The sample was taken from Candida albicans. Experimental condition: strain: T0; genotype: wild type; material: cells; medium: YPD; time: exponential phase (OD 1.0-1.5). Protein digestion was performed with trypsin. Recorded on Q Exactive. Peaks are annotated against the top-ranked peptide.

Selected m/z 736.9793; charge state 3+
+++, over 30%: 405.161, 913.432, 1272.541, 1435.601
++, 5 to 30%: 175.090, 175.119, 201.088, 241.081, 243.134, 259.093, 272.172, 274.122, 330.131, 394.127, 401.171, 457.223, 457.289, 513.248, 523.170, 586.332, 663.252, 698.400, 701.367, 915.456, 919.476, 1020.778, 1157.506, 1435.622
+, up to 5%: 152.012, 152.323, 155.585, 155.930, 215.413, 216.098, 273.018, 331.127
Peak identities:
a2+: 175.090
y1+: 175.119
int. AE: 201.088
int. EE-H2O: 241.081
int. EL: 243.134
int. EE: 259.093
y2+: 272.172
b3+: 274.122
int. AEE: 330.131
int. YDD: 394.127
y8++: 457.223
y4+: 457.289
int. EYDD: 523.170
y5+: 586.332
y8+: 913.432
y10+: 1157.506
y11+: 1272.541
y12+: 1435.601
ID: AMAEELEYDDEPDDEGKPR
Conf.: 99%
Mods: none | Backbone bonds with an ion: 9 of 18 | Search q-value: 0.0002 | From protein: Cytochrome b-c1 complex catalytic subunit, mitochondrial (CYT1, A0A1D8PHA3) | Residues: 108-126 | Residues the ladder does not order: A1-A3, E4-E7, D10-E11, P12-D14, G16-K17